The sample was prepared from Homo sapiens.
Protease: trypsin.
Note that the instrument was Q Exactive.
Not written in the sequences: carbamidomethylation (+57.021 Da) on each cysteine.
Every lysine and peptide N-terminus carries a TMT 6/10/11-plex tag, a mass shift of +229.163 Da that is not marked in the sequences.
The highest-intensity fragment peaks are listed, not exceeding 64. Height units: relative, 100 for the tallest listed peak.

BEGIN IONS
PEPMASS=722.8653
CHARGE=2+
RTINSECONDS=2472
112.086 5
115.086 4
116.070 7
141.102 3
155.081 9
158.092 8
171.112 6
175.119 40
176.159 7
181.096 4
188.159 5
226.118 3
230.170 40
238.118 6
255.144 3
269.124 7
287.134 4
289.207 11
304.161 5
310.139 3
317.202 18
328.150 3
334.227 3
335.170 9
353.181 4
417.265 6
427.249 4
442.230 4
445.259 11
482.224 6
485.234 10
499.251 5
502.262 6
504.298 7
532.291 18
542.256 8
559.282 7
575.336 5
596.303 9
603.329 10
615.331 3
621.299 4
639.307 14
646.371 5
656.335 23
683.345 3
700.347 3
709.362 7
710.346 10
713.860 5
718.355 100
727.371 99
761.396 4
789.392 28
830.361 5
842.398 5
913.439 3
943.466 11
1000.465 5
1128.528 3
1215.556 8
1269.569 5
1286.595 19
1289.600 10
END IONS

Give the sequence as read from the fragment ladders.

In neutral form, the 2+ precursor at m/z 722.8653 has a mass of 1443.716 Da.

Starting from water plus a proton (19.018), the y series reads from the C-terminus:
y1 175.119: +156.101 = R
y2 304.161: +129.042 = E
y4 502.262: +198.101 = maybe P + T; order not shown
y5 559.282: +57.020 = G
y6 656.335: +97.053 = P
y7 727.371: +71.036 = A
y8 842.398: +115.027 = D
y9 913.439: +71.041 = A
y10 1000.465: +87.026 = S
y11 1128.528: +128.063 = Q
Whole peptide (MH+) minus the last y ion: 316.20 = S with the terminal +229.16

b ladder from the N-terminus, baseline proton = 1.007:
b1 317.202: +316.195 = S with the terminal +229.16
b2 445.259: +128.057 = Q
b3 532.291: +87.032 = S
b4 603.329: +71.038 = A
b5 718.355: +115.026 = D
b6 789.392: +71.037 = A
b8 943.466: +154.074 = maybe G + P; order not shown

Reading, N- to C-terminus: SQSADAPG[gap 198.101]ER (unresolved stretches are given as masses).

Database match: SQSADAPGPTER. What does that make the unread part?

198.101 Da is PT, whose residues add up to 198.100.
Total: 1443.716 Da calculated, 1443.716 Da from the precursor.

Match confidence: 99%
Explained peaks: 112.086 (imm. R-NH3); 155.081 (internal PG); 158.092 (y(1)-NH3); 175.119 (y(1)); 226.118 (internal APG); 230.170 (intact tag); 287.134 (y(2)-NH3); 289.207 (a(1)); 304.161 (y(2)); 310.139 (internal PTE-H2O); 317.202 (b(1)); 328.150 (internal PTE); 353.181 (internal PGPT); 417.265 (a(2)); 427.249 (b(2)-H2O); 445.259 (b(2)); 482.224 (internal PGPTE); 485.234 (y(4)-NH3); 502.262 (y(4)); 504.298 (a(3)); 532.291 (b(3)); 542.256 (y(5)-NH3); 559.282 (y(5)); 575.336 (a(4)); 603.329 (b(4)); 639.307 (y(6)-NH3); 656.335 (y(6)); 700.347 (b(5)-H2O); 709.362 (y(7)-H2O); 710.346 (y(7)-NH3); 713.860 (precursor-H2O++); 718.355 (b(5)); 727.371 (y(7)); 761.396 (a(6)); 789.392 (b(6)); 842.398 (y(8)); 913.439 (y(9)); 943.466 (b(8)); 1000.465 (y(10)); 1128.528 (y(11))